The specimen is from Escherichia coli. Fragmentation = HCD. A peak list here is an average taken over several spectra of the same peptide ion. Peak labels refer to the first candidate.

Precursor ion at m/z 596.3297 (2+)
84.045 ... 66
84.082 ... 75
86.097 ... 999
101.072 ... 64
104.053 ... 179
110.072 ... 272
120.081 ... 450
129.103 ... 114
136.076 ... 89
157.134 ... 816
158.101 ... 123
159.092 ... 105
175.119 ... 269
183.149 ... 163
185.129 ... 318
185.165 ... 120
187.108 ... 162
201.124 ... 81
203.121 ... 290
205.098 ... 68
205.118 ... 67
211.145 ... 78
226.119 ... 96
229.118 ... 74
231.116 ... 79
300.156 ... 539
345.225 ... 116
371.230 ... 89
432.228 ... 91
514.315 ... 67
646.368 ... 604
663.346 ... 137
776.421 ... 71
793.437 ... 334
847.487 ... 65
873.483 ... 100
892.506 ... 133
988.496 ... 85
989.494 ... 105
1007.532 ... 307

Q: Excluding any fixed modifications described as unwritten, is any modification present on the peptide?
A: No modification to report.

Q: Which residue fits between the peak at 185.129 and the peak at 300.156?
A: Here the gap is 115.027, a match for aspartate (D) with its residue mass of 115.027.

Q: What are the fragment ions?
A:
m/z 175.119: y1
m/z 646.368: y5
m/z 793.437: y6
m/z 892.506: y7
m/z 1007.532: y8
m/z 185.129: b2
m/z 300.156: b3
m/z 157.134: a2
m/z 201.124: internal ID-CO
m/z 226.119: internal PQ
m/z 229.118: internal ID
m/z 84.045: imm(Q-NH3)
m/z 86.097: imm(L/I)
m/z 101.072: imm(Q)
m/z 120.081: imm(F)

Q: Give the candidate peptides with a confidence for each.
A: AIDVFPQFVR
Probability correct: 0.99

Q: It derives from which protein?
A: Uncharacterized protein YphG (yphG, P76585), residues 717 to 726.